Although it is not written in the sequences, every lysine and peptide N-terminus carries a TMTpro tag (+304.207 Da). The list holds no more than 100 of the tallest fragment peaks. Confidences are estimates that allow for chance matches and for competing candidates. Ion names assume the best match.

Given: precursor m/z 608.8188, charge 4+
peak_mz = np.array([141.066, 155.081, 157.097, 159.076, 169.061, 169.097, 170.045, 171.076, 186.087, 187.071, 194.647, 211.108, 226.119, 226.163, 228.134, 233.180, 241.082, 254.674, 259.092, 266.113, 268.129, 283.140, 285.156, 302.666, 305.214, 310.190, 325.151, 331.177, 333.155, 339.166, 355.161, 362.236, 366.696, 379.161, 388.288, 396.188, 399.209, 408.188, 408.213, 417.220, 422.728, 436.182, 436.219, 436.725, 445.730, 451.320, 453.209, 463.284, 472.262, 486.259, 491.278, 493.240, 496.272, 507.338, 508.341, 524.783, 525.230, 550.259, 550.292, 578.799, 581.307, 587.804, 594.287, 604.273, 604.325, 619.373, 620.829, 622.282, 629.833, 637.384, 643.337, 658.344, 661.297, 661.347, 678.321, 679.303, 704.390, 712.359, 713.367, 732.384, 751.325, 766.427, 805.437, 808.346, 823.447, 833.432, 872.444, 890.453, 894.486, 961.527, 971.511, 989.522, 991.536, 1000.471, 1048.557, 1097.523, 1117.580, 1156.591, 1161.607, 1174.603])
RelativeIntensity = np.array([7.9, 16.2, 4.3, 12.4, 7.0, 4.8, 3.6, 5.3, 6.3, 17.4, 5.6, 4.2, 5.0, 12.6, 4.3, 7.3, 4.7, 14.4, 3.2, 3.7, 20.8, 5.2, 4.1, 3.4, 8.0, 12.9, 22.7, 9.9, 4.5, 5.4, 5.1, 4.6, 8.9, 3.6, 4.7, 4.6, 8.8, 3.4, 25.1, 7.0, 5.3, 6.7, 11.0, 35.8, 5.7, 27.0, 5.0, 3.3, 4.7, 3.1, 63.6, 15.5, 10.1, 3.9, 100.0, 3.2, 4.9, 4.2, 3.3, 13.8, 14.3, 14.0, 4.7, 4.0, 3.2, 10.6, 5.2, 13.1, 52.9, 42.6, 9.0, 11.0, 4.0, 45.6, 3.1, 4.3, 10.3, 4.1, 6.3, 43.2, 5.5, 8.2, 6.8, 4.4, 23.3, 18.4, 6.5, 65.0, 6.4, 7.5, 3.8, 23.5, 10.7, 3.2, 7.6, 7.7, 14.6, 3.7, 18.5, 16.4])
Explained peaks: [(451.320, "y(1) +K"), (226.163, "y(1)^2"), (508.341, "y(2) +G"), (254.674, "y(2)^2"), (637.384, "y(3) +E"), (766.427, "y(4) +E"), (823.447, "y(5) +G"), (894.486, "y(6) +A"), (991.536, "y(7) +P"), (496.272, "y(7)^2"), (1048.557, "y(8) +G"), (524.783, "y(8)^2"), (1161.607, "y(9) +P(+15.99)"), (581.307, "y(9)^2"), (629.833, "y(10)^2 +P"), (658.344, "y(11)^2 +G"), (362.236, "b(1) +G"), (491.278, "b(2) +E"), (604.325, "b(3) +P(+15.99)"), (661.347, "b(4) +G"), (732.384, "b(5) +A"), (833.432, "b(6) +T"), (890.453, "b(7) +G"), (989.522, "b(8) +V"), (1117.580, "b(9) +Q"), (1174.603, "b(10) +G"), (619.373, "y(3)-H2O"), (310.190, "y(3)-H2O^2"), (805.437, "y(5)-H2O"), (620.829, "y(10)-H2O^2"), (713.367, "y(12)-H2O^2"), (643.337, "b(4)-H2O"), (872.444, "b(7)-H2O"), (1156.591, "b(10)-H2O"), (463.284, "a(2)"), (704.390, "a(5)"), (961.527, "a(8)"), (141.066, "internal-TG-H2O"), (155.081, "internal-GP"), (157.097, "internal-GV"), (159.076, "internal-TG"), (169.061, "internal-GE-H2O"), (169.097, "internal-PA"), (171.076, "internal-P(+15.99)G"), (186.087, "internal-QG"), (187.071, "internal-GE"), (211.108, "internal-PP(+15.99)"), (226.119, "internal-GPA"), (228.134, "internal-VQ"), (241.082, "internal-EE-H2O"), (259.092, "internal-EE"), (268.129, "internal-GPP(+15.99)"), (283.140, "internal-QGP"), (285.156, "internal-GVQ"), (325.151, "internal-GPP(+15.99)G"), (339.166, "internal-P(+15.99)GPA"), (355.161, "internal-PAGE"), (396.188, "internal-QGPP(+15.99)"), (436.219, "internal-PP(+15.99)GPA"), (493.240, "internal-PP(+15.99)GPAG"), (525.230, "internal-P(+15.99)GPAGE"), (305.214, "cleaved tag")]
Peptide call: GEP(+15.99)GATGVQGPP(+15.99)GPAGEEGK, leaning, 75%; other, doubtful, 25%
Neutral mass: 2431.246 Da

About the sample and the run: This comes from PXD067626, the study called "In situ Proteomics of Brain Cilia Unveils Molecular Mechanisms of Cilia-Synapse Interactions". Sampled organism(s): Mus musculus. Recorded for this sample: extract: streptavidin-enriched biotinylated proteins; fraction: fraction 2. The sample was digested using trypsin. Fragmented by HCD.